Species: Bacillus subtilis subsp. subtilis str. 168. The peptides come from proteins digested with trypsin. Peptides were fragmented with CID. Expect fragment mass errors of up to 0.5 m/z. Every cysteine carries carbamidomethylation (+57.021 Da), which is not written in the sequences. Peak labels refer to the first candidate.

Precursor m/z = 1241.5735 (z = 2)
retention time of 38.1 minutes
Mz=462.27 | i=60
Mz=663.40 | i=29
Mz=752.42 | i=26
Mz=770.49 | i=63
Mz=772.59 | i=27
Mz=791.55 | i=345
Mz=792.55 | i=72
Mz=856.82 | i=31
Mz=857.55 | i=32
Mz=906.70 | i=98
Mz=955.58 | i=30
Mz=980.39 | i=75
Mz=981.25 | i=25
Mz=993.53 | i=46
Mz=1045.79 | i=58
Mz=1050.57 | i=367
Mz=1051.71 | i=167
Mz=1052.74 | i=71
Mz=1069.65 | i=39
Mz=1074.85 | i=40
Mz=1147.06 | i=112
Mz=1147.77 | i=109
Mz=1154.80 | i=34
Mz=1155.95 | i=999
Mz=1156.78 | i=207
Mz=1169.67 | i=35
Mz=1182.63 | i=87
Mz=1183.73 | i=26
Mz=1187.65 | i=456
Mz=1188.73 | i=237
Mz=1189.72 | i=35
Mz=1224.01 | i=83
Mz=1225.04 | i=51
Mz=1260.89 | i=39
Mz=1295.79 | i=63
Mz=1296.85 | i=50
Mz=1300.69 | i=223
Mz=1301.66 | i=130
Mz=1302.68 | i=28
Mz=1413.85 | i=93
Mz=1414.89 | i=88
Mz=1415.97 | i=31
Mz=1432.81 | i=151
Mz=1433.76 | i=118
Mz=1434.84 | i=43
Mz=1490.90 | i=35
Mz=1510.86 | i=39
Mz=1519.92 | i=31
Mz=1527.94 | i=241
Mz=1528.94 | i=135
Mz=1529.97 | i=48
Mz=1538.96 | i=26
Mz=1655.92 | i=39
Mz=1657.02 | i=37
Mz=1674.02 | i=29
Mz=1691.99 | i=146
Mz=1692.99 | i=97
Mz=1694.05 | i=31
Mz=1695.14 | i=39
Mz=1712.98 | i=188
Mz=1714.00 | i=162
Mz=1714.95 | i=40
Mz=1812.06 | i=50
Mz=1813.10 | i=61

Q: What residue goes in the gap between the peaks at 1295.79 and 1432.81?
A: With a residue mass of 137.06, histidine (H) matches the gap of 137.02.

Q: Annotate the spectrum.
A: 462.27 y4, 791.55 y7, 993.53 y9, 1050.57 y10, 1187.65 y11, 1300.69 y12, 1413.85 y13, 1527.94 y14, 1655.92 y15, 1712.98 y16, 1812.06 y17, 1155.95 y21++, 770.49 b7, 955.58 b9, 1069.65 b10, 1182.63 b11, 1295.79 b12, 1432.81 b13, 1691.99 b16, 1169.67 y11-H2O, 1510.86 y14-NH3, 752.42 b7-H2O, 1674.02 b16-H2O, 906.70 y17++ or y8, 792.55 y7 isotope, 1051.71 y10 isotope, 1183.73 b11 isotope, 1188.73 y11 isotope, 1296.85 b12 isotope, 1301.66 y12 isotope, 1414.89 y13 isotope, 1433.76 b13 isotope, 1528.94 y14 isotope, 1657.02 y15 isotope, 1692.99 b16 isotope, 1714.00 y16 isotope, 1813.10 y17 isotope

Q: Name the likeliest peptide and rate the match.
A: GDYGMFVGKNIIHGSDSLESAER (secure)

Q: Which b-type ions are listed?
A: b7, b9, b10, b11, b12, b13 and b16.

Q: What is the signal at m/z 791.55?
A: The signal at m/z 791.55 corresponds to y7, namely the last 7 residues (SLESAER), charge 1+.

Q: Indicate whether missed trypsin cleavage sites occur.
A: The count is 1, after K9.